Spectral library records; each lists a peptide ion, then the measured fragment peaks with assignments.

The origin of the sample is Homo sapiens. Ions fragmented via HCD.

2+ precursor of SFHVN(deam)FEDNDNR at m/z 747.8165
- 110.072  50 "imm H"
- 120.081  7 "imm F"
- 129.102  15
- 136.076  9
- 137.116  5
- 138.066  6
- 143.118  9
- 147.112  6
- 175.119  13 "y1"
- 207.113  12 "a2"
- 209.140  17 "int(HV-CO)"
- 213.087  5
- 218.150  11
- 237.135  21 "int(HV)"
- 272.136  6 "y2-NH3"
- 289.162  68 "y2"
- 290.145  6
- 352.161  8 "int(HVN(deam))"
- 354.156  28 "b3-H2O"
- 372.167  100 "b3"
- 404.189  11 "y3"
- 430.230  13
- 471.235  21 "b4"
- 518.232  12 "y4"
- 519.217  8
- 557.293  9
- 586.266  9 "b5"
- 630.766  55 "y10^2"
- 633.257  6 "y5"
- 642.309  6
- 739.301  7 "precursor-NH3^2"
- 762.301  6 "y6"
- 909.372  23 "y7"
- 911.360  5
- 972.358  5
- 1007.377  7 "y8-NH3"
- 1024.397  72 "y8"
- 1123.466  40 "y9"
- 1206.468  7 "b10"
- 1260.506  5
Match probability: 99%